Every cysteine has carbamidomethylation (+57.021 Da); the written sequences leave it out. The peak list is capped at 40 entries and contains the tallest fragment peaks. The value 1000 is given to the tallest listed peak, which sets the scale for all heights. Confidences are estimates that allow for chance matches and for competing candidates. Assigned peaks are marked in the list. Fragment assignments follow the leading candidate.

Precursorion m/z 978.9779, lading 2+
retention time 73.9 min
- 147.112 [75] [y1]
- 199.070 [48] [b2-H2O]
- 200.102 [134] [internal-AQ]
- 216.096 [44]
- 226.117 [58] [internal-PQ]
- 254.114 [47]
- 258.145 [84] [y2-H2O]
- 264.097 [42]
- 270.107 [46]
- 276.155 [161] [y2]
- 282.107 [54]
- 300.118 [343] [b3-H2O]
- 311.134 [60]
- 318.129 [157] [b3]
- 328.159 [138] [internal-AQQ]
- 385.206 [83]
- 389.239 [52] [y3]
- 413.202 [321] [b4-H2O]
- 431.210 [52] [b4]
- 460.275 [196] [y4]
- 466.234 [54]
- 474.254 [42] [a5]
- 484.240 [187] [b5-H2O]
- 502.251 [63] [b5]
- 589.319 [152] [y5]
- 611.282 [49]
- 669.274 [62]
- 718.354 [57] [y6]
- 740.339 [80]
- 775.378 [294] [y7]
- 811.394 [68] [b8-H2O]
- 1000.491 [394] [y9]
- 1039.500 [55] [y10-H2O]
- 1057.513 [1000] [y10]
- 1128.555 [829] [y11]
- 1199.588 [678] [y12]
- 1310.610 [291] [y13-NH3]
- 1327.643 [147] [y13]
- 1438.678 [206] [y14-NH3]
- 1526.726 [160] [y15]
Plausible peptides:
- ESTLAQQAAGPQGEEALEK (firm, 99%)
Modified residues: none | Chemical formula: C81H133N23O33 | Theoretical neutral mass: 1955.9436 Da | Intensity explained: 91% | Order taken from the database: E1-T3, P11-Q12

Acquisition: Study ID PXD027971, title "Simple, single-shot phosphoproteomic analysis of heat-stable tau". The study covers Macaca mulatta and Rattus norvegicus. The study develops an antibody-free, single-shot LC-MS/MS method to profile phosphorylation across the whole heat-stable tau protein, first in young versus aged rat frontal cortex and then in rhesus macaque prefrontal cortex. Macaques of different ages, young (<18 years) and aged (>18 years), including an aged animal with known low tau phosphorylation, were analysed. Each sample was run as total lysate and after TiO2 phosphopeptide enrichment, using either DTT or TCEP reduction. Conditions of this sample: material: dorsolateral prefrontal cortex; time: 19.5 years of age; age group: aged, low tau phosphorylation; extract: heat-stable fraction, total lysate (unenriched). Digestion protease: trypsin. Data were collected on Q Exactive.